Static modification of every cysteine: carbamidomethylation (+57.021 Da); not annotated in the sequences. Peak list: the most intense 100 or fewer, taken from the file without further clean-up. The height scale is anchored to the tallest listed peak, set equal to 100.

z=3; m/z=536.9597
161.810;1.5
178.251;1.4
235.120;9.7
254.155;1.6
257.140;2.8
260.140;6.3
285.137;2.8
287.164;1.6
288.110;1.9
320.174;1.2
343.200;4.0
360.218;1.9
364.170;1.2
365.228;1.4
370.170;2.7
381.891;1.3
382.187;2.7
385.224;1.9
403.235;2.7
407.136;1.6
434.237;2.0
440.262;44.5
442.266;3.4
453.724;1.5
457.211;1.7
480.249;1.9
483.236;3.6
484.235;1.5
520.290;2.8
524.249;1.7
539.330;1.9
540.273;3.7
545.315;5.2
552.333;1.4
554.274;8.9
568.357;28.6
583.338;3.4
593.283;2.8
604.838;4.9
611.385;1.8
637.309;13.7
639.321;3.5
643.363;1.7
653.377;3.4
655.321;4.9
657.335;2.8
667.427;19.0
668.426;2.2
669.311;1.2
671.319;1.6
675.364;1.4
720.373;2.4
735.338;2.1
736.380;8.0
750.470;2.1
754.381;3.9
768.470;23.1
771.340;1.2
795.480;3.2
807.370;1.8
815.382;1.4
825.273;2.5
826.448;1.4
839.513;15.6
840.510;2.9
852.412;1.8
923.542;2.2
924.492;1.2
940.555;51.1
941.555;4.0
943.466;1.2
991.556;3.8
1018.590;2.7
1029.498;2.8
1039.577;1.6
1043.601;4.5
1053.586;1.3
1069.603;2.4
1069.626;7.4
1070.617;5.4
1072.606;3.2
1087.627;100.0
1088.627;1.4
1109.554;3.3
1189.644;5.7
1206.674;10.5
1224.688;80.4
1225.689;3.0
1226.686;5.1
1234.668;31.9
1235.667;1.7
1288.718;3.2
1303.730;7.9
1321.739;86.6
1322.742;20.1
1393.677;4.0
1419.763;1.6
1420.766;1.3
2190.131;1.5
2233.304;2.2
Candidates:
- TWPHFTATVKPRPA - very high
Calculated monoisotopic mass: 1607.8572 Da
Error: +0.0 ppm
Intensity explained: 72%
Protein: N-acetylmuramoyl-L-alanine amidase (PGLYRP2, Q96PD5)
Cleavage: one end was not made by the enzyme
Order not shown by the fragments: T1-W2, P11-A14
Ions assigned: 440.262 is y4 | 568.357 is y5 | 667.427 is y6 | 768.470 is y7 | 839.513 is y8 | 940.555 is y9 | 1087.627 is y10 | 1224.688 is y11 | 1321.739 is y12 | 669.311 is b5 | 750.470 is y7-H2O | 923.542 is y9-NH3 | 1069.626 is y10-H2O | 1206.674 is y11-H2O | 1303.730 is y12-H2O | 260.140 is a2 | 235.120 is int PH | 257.140 is int HF-CO | 285.137 is int HF | 382.187 is int PHF | 483.236 is int PHFT | 554.274 is int PHFTA | 655.321 is int PHFTAT | 484.235 is int PHFT+i | 668.426 is y6+i | 840.510 is y8+i | 941.555 is y9+i | 1088.627 is y10+i | 1225.689 is y11+i | 1322.742 is y12+i

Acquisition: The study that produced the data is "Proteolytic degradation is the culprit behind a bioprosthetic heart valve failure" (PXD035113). The origin of the sample is Homo sapiens. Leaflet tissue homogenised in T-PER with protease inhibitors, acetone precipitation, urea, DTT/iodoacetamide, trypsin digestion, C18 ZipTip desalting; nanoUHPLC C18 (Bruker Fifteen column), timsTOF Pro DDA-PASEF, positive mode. Proteins were proteolysed with trypsin.